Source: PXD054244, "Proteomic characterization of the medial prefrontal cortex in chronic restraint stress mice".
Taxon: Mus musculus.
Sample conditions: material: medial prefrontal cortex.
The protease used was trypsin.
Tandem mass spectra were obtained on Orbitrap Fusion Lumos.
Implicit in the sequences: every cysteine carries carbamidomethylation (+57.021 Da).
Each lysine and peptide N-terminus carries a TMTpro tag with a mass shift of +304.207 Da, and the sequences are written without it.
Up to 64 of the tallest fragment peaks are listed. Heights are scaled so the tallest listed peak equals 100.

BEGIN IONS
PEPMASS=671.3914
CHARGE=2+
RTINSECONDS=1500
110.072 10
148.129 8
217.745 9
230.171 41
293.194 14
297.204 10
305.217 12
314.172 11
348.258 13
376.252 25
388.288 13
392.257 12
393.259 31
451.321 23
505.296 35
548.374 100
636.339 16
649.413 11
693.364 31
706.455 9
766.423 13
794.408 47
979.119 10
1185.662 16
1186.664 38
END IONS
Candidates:
  AEMGTPK [99%]
Modified residues: only the fixed ones | Error: +4.7 ppm | Protein match: Exosome complex exonuclease RRP42 (Exosc7, Q9D0M0) | Order not fixed by the main ion series: none
Identified fragments: 548.374: y2 | 794.408: b5 | 505.296: b2 | 693.364: b4 | 376.252: b1 | 451.321: y1 | 636.339: b3 | 348.258: a1 | 305.217: intact tag | 649.413: y3 | 706.455: y4